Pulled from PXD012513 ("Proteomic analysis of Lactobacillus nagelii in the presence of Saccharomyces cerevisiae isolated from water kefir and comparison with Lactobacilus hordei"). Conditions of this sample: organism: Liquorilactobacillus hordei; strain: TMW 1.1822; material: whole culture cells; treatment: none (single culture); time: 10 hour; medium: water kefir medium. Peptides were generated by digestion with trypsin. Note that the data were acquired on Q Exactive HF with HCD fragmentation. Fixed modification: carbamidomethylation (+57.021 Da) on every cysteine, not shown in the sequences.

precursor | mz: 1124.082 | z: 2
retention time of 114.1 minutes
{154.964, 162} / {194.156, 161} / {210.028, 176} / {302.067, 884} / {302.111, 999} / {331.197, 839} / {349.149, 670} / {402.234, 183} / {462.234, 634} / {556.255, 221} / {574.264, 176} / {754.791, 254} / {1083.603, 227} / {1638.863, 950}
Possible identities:
- SFNLFPNMNVINNVQLAPSK - 0.90
Modifications: none
Molecular formula: C101H159N27O29S
Calculated mass: 2246.1518 Da
Matched intensity: 53%
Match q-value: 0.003
From protein: Glutamine ABC transporter ATP-binding protein (glnQ, A0A3Q8CKJ0)
Protein's organism: Liquorilactobacillus hordei
Neutral mass: 2246.149 Da
Ions assigned:
  1638.863 y15+
  331.197 y3+
  349.149 b3+
  462.234 b4+
  556.255 int PNMNV
  402.234 y4+